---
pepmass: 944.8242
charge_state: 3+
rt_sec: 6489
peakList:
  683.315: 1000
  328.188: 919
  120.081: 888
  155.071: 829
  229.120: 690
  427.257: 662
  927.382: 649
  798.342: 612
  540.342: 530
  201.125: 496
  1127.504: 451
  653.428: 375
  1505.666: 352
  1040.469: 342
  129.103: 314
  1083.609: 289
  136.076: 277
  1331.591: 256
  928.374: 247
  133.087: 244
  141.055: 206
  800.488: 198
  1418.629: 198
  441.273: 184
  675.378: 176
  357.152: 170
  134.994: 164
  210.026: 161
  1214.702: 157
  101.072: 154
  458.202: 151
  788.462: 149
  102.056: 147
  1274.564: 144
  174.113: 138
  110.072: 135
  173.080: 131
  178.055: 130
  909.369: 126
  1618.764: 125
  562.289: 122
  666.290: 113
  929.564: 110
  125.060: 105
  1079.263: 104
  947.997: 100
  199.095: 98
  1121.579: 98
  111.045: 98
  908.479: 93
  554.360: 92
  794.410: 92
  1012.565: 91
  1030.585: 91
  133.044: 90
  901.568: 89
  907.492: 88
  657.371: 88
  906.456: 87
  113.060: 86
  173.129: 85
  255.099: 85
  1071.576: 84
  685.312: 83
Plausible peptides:
1. DLVVLLFETALLSSGFSLEDPQTHSN, probability 0.99
PTMs: none
Formula: C127H198N30O43
Mass error: +9.8 ppm
Intensity explained: 66%
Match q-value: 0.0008
Observed mass: 2831.451 Da
Ion assignments: immonium Q (101.072), immonium E (102.056), immonium H (110.072), immonium F (120.081), a2 (201.125), b2 (229.120), b3 (328.188), y3 (357.152), b4 (427.257), y4 (458.202), b5 (540.342), b6 (653.428), y6 (683.315), y7 (798.342), b7 (800.488), y8-18 (909.369), y8 (927.382), b9-18 (1012.565), b9 (1030.585), y9 (1040.469), b10-18 (1083.609), y10 (1127.504), b11 (1214.702), y11 (1274.564), y12 (1331.591), y13 (1418.629), y14 (1505.666), y15 (1618.764)

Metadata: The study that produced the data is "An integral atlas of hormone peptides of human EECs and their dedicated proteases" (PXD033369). The sample was taken from Homo sapiens. The sample: genotype: PCSK1 knockout. The digesting enzyme was trypsin. Run on Orbitrap Exploris 480.